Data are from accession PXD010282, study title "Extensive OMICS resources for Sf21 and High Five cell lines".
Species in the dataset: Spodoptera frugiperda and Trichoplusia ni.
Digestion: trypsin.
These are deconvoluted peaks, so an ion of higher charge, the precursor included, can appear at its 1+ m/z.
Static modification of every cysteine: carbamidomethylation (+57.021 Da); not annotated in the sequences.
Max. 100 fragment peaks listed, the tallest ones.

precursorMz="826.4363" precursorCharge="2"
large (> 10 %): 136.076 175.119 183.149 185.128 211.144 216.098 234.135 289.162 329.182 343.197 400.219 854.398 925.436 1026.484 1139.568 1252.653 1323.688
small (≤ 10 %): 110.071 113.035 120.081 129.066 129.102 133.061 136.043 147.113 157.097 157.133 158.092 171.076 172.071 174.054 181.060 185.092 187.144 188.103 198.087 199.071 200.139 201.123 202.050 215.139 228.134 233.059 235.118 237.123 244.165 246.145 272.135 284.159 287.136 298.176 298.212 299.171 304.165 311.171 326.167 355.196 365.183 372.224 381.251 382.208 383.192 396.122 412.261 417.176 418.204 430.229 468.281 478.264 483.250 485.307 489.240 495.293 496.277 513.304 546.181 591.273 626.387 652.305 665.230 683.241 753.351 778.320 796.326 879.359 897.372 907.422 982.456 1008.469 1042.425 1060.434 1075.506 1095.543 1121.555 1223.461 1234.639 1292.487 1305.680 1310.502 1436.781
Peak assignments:
175.119 y1
289.162 y2
418.204 y3
489.240 y4
652.305 y5
753.351 y6
854.398 y7
925.436 y8
1026.484 y9
1139.568 y10
1252.653 y11
1323.688 y12
1436.781 y13
216.098 b2
329.182 b3
400.219 b4
513.304 b5
626.387 b6
158.092 y1-NH3
272.135 y2-NH3
907.422 y8-H2O
1008.469 y9-H2O
1121.555 y10-H2O
1234.639 y11-H2O
1305.680 y12-H2O
198.087 b2-H2O
199.071 b2-NH3
311.171 b3-H2O
382.208 b4-H2O
383.192 b4-NH3
495.293 b5-H2O
496.277 b5-NH3
188.103 a2
372.224 a4
485.307 a5
157.133 internal IA-CO
185.128 internal IA
187.144 internal LT-CO
200.139 internal NI-CO
215.139 internal LT
228.134 internal NI
298.212 internal IAI
299.171 internal NIA
136.076 Imm-Y
Suggested sequence: TNIAILTATTYAENR (0.99)
Mods: none; Molecular formula: C71H118N20O25; Intensity explained: 68%; Bond coverage: 13 of 14; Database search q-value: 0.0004; Neutral mass: 1650.858 Da; Order not fixed by the main ion series: T1-N2